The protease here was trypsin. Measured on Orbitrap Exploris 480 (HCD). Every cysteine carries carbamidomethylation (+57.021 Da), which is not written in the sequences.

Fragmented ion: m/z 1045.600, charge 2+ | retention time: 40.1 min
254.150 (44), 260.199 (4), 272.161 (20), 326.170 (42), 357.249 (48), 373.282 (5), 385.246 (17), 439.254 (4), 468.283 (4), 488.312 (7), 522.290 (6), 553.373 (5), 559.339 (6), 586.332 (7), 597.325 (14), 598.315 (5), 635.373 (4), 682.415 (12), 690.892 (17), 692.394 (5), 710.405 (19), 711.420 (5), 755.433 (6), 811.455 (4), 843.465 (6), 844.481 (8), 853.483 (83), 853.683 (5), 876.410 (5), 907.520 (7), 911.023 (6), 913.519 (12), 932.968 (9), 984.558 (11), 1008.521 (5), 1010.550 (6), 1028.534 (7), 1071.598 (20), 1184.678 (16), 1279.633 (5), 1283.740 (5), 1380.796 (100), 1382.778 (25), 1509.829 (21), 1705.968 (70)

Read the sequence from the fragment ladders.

A neutral mass of 2089.185 Da follows from the precursor at m/z 1045.600 with charge 2+.

y series read C-terminus first; origin at water plus a proton (19.018):
y2 260.199: +241.181 = a gap that fits K + L/I (order open)
y3 373.282: +113.083 = L/I
y4 488.312: +115.030 = D
y5 559.339: +71.027 = A
y6 913.519: +354.180 = K(+226.08)
y7 984.558: +71.039 = A
y8 1071.598: +87.040 = S
y9 1184.678: +113.080 = L/I
y10 1283.740: +99.062 = V
y11 1380.796: +97.056 = P
y12 1509.829: +129.033 = E
y14 1705.968: +196.139 = a gap that fits P + V (order open)
Spacing between the final y ion and MH+: 384.22 = an unresolved gap

b series | from N-terminus | start H+ (1.007):
b 272.161: +271.154 = an unresolved gap
b 385.246: +113.085 = L/I
b 710.405: +325.159 = an unresolved gap

Sequence with mass gaps: [271.154 Da]L[196.139 Da]EPVLSAK(bio)ADL[241.181 Da]. L = Leu or Ile.

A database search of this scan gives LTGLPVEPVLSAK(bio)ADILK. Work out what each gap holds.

Gap 271.154 -> LTG (271.153)
Gap 196.139 -> PV (196.121)
Gap 241.181 -> LK (241.179)
Peptide mass: 2089.186 Da (calculated).

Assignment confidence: very likely
Identified fragments: y11 at 1380.796, y14^2+ at 853.483, y14 at 1705.968, a4 at 357.249, b3-H2O at 254.150, int(PVE) at 326.170, y12 at 1509.829, b3 at 272.161, y8 at 1071.598, b7 at 710.405, y11^2+ at 690.892, b4 at 385.246, y9 at 1184.678, y6 at 913.519, a7 at 682.415, y7 at 984.558, y14-H2O^2+ at 844.481, y4 at 488.312, y5 at 559.339, int(PVEPV) at 522.290, y12^2+ at 755.433, b7-H2O at 692.394, y3 at 373.282, y10 at 1283.740, y2 at 260.199, int(PVLSA) at 468.283, int(LPVE) at 439.254